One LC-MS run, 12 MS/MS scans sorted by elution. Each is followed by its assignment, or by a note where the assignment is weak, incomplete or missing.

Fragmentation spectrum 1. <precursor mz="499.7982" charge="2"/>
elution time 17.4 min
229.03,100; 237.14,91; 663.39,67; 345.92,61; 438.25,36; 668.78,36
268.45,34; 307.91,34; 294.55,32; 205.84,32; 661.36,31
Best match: VHVPKPGHK (moderate, 80%)
Annotated peaks:
* 237.14 = b2
* 438.25 = y4
* 663.39 = y6

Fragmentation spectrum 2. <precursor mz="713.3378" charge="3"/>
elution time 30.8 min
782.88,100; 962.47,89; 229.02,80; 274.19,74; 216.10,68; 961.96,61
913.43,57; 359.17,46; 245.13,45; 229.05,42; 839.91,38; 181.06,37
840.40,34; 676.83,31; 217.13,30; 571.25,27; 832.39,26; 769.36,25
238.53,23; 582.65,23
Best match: SQPFNPDAAQANKN[+0.9840]HQDVR (moderate, 65%); or SQPFNPDAAQANKNHQ[+0.9840]DVR (very low, 15%)
Same sequence; the site is what is uncertain.
Annotated peaks under the best match:
* 216.10 = b2
* 217.13 = int. PF-28
* 245.13 = int. PF
* 274.19 = y2
* 359.17 = int. PFN
* 571.25 = int. PFNPD
* 676.83 = y12^2+
* 769.36 = y6
* 782.88 = y14^2+
* 913.43 = y16^2+
* 961.96 = y17^2+
* 962.47 = y17^2+ 13C

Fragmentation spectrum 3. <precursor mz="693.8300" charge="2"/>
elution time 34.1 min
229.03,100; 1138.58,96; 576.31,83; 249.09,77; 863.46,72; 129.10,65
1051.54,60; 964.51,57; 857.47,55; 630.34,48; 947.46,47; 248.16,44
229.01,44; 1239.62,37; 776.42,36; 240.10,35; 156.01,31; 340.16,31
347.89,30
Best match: M[+15.9949]TSSTSSIGGISSR (very high, 99%)
Mods: oxidation on M1 | Formula: C53H95N17O24S | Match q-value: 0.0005 | Cleavage: one end was not made by the enzyme
Annotated peaks:
* 249.09 = b2
* 576.31 = y6
* 776.42 = y8
* 863.46 = y9
* 947.46 = y10-17
* 964.51 = y10
* 1051.54 = y11
* 1138.58 = y12
* 1239.62 = y13

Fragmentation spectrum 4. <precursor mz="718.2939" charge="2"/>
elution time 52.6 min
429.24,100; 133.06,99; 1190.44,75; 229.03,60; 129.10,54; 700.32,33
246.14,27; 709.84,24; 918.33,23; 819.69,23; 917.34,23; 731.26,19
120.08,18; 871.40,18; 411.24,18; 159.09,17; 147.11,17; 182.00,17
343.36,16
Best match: KPDC[+57.0215]DDWESGLN (high, 90%)
Mods: carbamidomethylation on C4 | Formula: C59H86N16O24S | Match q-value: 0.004 | Cleavage: one end was not made by the enzyme
Annotated peaks:
* 133.06 = y1
* 159.09 = immonium W
* 246.14 = y2
* 731.26 = b6
* 917.34 = b7
* 1190.44 = b10

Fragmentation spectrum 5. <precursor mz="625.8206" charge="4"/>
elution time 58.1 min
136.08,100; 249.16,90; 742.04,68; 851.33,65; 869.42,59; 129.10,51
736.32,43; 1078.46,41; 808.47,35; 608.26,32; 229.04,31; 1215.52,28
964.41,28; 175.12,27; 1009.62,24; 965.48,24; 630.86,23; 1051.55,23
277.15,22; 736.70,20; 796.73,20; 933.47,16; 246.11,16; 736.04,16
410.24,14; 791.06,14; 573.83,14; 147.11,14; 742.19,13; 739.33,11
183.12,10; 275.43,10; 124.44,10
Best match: IYSGTIKPQLAIHNIN[+0.9840]GNC[+57.0215]TER (moderate, 70%); or IYSGTIKPQLAIHNINGN[+0.9840]C[+57.0215]TER (very low, 15%)
Same sequence; the site is what is uncertain.
Annotated peaks under the best match:
* 136.08 = immonium Y
* 175.12 = y1
* 246.11 = int. SGT
* 249.16 = a2
* 277.15 = b2
* 410.24 = int. PQLA
* 608.26 = y10^2+
* 742.04 = y20^3+
* 851.33 = y7
* 869.42 = y15^2+
* 933.47 = y16^2+
* 964.41 = y8
* 1078.46 = y9
* 1215.52 = y10

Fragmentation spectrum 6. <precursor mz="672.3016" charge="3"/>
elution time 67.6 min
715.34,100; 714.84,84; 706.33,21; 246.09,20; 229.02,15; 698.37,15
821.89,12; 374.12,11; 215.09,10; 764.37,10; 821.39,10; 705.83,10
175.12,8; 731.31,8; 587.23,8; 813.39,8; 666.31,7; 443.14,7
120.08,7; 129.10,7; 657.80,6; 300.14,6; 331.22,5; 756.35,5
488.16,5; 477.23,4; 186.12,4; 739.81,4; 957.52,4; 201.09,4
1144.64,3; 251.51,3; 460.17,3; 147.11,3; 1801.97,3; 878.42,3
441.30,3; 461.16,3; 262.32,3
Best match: C[+39.9949]VMNVPSLC[+57.0215]GTDHTERR (moderate, 70%)
Annotated peaks:
* 175.12 = y1
* 215.09 = a2
* 246.09 = int. MN
* 331.22 = y2
* 374.12 = b3
* 477.23 = y8-18^2+
* 488.16 = b4
* 587.23 = b5
* 657.80 = y11-17^2+
* 666.31 = y11^2+
* 698.37 = y5
* 705.83 = y12-18^2+
* 706.33 = y12-17^2+
* 714.84 = y12^2+
* 715.34 = y12^2+ 13C
* 764.37 = y13^2+
* 813.39 = y6
* 821.39 = y14^2+
* 821.89 = y14^2+ 13C

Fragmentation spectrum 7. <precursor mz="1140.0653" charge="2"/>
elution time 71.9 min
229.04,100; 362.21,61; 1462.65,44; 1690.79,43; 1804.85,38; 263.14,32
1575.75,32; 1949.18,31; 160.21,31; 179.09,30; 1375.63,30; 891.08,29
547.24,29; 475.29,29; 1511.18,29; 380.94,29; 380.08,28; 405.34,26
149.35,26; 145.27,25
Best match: VYVIIDLSGSSGEAPKDNEER at M+1 (high, 90%)
Mods: none | Formula: C97H156N26O37 | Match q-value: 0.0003
Annotated peaks:
* 263.14 = b2
* 362.21 = b3
* 475.29 = b4
* 547.24 = y4
* 1375.63 = y13
* 1462.65 = y14
* 1575.75 = y15

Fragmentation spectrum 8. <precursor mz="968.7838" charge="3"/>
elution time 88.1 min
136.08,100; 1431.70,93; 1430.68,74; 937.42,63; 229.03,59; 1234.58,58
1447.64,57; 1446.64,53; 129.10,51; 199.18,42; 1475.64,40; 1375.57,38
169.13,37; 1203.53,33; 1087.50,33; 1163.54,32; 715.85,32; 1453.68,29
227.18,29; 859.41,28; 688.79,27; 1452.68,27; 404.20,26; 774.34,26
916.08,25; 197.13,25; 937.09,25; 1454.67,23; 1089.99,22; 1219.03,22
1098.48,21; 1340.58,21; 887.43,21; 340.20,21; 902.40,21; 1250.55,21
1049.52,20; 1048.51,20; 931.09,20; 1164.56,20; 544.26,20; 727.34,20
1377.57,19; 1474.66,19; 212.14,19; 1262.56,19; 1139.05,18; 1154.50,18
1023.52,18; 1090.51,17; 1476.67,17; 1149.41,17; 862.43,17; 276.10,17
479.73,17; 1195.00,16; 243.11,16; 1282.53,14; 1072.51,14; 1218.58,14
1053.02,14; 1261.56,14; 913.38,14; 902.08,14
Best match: LLNQEEGEYYNVPVADADNC[+57.0215]SLLQK with a sodium ion in place of a proton (+21.982 Da) (unlocalised) (low, 40%)
Annotated peaks:
* 129.10 = y1-18
* 136.08 = immonium Y
* 199.18 = a2
* 227.18 = b2
* 715.85 = y13^2+
* 862.43 = y7
* 931.09 = y24^3+
* 1048.51 = y9
* 1098.48 = b9
* 1163.54 = y10
* 1234.58 = y11
* 1261.56 = b10
* 1262.56 = b10 13C
* 1375.57 = b11
* 1430.68 = y13
* 1474.66 = b12

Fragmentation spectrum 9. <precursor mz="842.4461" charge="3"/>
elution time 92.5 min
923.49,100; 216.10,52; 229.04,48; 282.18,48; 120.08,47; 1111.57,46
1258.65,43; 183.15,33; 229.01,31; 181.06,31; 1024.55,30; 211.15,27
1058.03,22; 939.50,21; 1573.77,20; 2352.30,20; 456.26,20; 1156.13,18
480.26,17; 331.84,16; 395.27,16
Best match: SQPIAILQTSDLFSTPEQLHTAK (high, 90%)
Mods: none | Formula: C112H181N29O37 | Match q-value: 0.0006 | Cleavage: one end was not made by the enzyme
Annotated peaks:
* 120.08 = immonium F
* 183.15 = int. PI-28
* 211.15 = int. PI
* 216.10 = b2
* 282.18 = int. PIA
* 395.27 = int. PIAI
* 456.26 = y4
* 923.49 = y8
* 1024.55 = y9
* 1111.57 = y10
* 1258.65 = y11

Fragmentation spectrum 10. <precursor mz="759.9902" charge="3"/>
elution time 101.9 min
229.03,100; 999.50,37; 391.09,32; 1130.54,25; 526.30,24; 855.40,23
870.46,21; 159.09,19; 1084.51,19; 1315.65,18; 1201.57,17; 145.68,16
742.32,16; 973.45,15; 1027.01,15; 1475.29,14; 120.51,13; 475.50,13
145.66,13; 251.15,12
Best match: C[+57.0215]DDWESGLNAMEC[+57.0215]ALHLEK (high, 90%)
Mods: carbamidomethylation on C1 and carbamidomethylation on C13 | Formula: C94H144N26O34S3 | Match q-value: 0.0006 | Cleavage: one end was not made by the enzyme
Annotated peaks:
* 159.09 = immonium W
* 391.09 = b3
* 526.30 = y4
* 870.46 = y7
* 999.50 = y8
* 1130.54 = y9
* 1201.57 = y10

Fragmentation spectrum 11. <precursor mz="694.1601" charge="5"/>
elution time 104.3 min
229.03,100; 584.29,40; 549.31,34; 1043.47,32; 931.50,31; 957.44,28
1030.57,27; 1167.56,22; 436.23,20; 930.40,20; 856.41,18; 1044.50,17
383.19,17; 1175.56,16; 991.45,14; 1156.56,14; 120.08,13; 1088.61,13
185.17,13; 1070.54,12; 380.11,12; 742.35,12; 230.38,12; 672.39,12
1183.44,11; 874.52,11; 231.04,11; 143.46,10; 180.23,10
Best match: AVHQIPGLDVLLGYTDAHGDLLPLTNDDSLHR at M+1 (high, 90%)
Mods: none | Formula: C153H241N43O49 | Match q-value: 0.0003
Annotated peaks:
* 383.19 = int. PGLD
* 436.23 = b4
* 549.31 = b5
* 584.29 = y10^2+
* 742.35 = y6
* 931.50 = b9
* 957.44 = y8
* 1030.57 = b10
* 1070.54 = y9
* 1167.56 = y10

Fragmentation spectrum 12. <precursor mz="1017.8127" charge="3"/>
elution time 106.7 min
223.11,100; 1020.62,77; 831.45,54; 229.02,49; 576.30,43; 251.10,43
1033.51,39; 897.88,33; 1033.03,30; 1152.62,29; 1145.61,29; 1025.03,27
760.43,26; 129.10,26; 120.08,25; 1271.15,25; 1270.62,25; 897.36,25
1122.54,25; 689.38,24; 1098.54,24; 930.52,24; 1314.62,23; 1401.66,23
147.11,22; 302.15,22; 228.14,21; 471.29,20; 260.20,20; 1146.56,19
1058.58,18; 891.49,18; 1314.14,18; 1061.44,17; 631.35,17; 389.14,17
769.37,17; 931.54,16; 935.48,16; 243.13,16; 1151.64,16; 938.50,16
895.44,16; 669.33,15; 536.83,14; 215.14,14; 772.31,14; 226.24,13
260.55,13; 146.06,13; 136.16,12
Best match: SYSSSSGSLMPSLENLDLSQVAAISNDLK with a potassium ion in place of a proton (+37.956 Da) (unlocalised) (high, 90%)
Annotated peaks:
* 129.10 = y1-18
* 147.11 = y1
* 223.11 = a2
* 251.10 = b2
* 260.20 = y2
* 576.30 = y5
* 689.38 = y6
* 760.43 = y7
* 831.45 = y8
* 930.52 = y9
* 1033.03 = y19^2+
* 1058.58 = y10
* 1098.54 = y20^2+
* 1145.61 = y11
* 1146.56 = y21-17^2+
* 1270.62 = y24^2+
* 1314.14 = y25^2+

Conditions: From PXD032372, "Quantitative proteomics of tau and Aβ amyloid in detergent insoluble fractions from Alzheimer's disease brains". The sample material stems from Homo sapiens. The digest was prepared with trypsin. Instrument: Orbitrap Eclipse, HCD.